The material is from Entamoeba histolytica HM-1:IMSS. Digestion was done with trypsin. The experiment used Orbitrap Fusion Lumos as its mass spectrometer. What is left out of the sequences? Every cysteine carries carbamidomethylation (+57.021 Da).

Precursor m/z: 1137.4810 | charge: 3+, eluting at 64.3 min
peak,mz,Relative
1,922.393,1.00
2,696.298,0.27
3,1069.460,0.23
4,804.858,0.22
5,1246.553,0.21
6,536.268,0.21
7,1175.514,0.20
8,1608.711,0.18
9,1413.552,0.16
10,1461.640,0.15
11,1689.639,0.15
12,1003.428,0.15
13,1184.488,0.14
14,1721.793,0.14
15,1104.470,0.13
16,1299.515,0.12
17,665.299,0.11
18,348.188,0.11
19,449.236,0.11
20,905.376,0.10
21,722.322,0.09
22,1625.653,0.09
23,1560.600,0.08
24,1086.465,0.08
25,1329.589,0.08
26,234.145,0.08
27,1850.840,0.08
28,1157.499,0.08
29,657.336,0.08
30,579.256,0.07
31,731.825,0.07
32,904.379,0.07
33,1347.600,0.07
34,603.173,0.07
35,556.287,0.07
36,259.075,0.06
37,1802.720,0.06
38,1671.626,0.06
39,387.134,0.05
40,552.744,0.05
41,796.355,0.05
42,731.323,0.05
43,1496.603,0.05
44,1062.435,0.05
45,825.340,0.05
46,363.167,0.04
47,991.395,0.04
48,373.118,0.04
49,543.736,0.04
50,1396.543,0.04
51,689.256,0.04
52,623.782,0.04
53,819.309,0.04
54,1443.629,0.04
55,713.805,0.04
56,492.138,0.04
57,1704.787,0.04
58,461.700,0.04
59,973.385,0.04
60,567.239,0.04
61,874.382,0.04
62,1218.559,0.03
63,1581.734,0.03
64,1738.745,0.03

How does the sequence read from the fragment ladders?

The precursor m/z of 1137.4810 at charge 3+ translates to a neutral mass of 3409.421 Da.

y ions, from the C-terminus, starting at water plus a proton (19.018):
y2 234.145: +215.127 = a gap (could be K + S, in either order)
y3 348.188: +114.043 = N
y4 449.236: +101.048 = T
y5 536.268: +87.032 = S
y6 696.298: +160.030 = C(+57.02)
y7 825.340: +129.042 = E
y8 922.393: +97.053 = P
y9 1069.460: +147.067 = F
y10 1184.488: +115.028 = D
y11 1299.515: +115.027 = D
y12 1413.552: +114.037 = N
y13 1560.600: +147.048 = M(+15.99)
y14 1689.639: +129.039 = E
y15 1802.720: +113.081 = L/I
Step from the final y ion to the whole peptide (MH+): 1607.71 = a gap of unknown composition

b ladder as read from the N-terminus, with a proton (1.007) as the base:
b(n) 556.287: +555.280 = a gap of unknown composition
b(n) 657.336: +101.049 = T
b(n) 874.382: +217.046 = a gap (could be C(+57.02) + G, in either order)
b(n) 1003.428: +129.046 = E
b(n) 1104.470: +101.042 = T
b(n) 1175.514: +71.044 = A
b(n) 1246.553: +71.039 = A
b(n) 1347.600: +101.047 = T
b(n) 1461.640: +114.040 = N
b(n) 1608.711: +147.071 = F
b(n) 1721.793: +113.082 = L/I
b(n) 1850.840: +129.047 = E

Combined: {555.280}T{217.046}ETAATNFLEM(ox)NDDFPECSTN{215.127}. These steps give only the mass of each gap. I and L are not distinguished.

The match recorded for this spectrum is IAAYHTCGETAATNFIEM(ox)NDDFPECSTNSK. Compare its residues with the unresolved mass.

555.280 Da is IAAYH, whose residues add up to 555.281.
217.046 Da is C(cam)G, whose residues add up to 217.052.
215.127 Da is SK, whose residues add up to 215.127.
Whole peptide: calculated 3409.417 Da, measured 3409.421.

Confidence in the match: confident, 99%
Identified fragments: 234.145: y(2) | 348.188: y(3) | 449.236: y(4) | 536.268: y(5) | 696.298: y(6) | 825.340: y(7) | 922.393: y(8) | 461.700: y(8) 2+ | 1069.460: y(9) | 1184.488: y(10) | 1299.515: y(11) | 1413.552: y(12) | 1560.600: y(13) | 1689.639: y(14) | 1802.720: y(15) | 1496.603: y(26) 2+ | 556.287: b(5) | 657.336: b(6) | 874.382: b(8) | 1003.428: b(9) | 1104.470: b(10) | 552.744: b(10) 2+ | 1175.514: b(11) | 1246.553: b(12) | 623.782: b(12) 2+ | 1347.600: b(13) | 1461.640: b(14) | 731.323: b(14) 2+ | 1608.711: b(15) | 804.858: b(15) 2+ | 1721.793: b(16) | 1850.840: b(17) | 904.379: y(8)-H2O | 1396.543: y(12)-NH3 | 1671.626: y(14)-H2O | 1086.465: b(10)-H2O | 543.736: b(10)-H2O 2+ | 1157.499: b(11)-H2O | 579.256: b(11)-H2O 2+ | 1329.589: b(13)-H2O | 665.299: b(13)-H2O 2+ | 1443.629: b(14)-H2O | 722.322: b(14)-H2O 2+ | 1218.559: a(12) | 363.167: int. TNF | 387.134: int. PEC | 492.138: int. M(ox)NDD | 689.256: int. PECSTN | 731.825: b(14) 2+ isotope